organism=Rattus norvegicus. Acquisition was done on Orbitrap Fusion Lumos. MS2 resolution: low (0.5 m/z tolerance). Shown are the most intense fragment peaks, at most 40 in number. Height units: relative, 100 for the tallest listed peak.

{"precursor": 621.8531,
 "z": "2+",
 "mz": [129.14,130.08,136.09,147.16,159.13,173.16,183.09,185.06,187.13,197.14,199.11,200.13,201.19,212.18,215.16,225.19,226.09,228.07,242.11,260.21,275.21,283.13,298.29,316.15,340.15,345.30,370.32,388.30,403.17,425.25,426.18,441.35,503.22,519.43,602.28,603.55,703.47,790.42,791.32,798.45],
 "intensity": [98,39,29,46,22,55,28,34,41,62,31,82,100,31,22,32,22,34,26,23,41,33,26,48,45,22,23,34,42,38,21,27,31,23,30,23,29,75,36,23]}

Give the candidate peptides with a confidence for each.
(-17.03)-QIDLSTVDLKK (prob. 99%)

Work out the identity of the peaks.
129.14 y1-H2O
147.16 y1
197.14 a2
225.19 b2
275.21 y2
340.15 b3
370.32 y3-H2O
388.30 y3
425.25 a4
503.22 y4
602.28 y5
703.47 y6
790.42 y7
791.32 y7 isotope

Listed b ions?
b2 and b3.

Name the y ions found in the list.
y1, y2, y3, y4, y5, y6 and y7.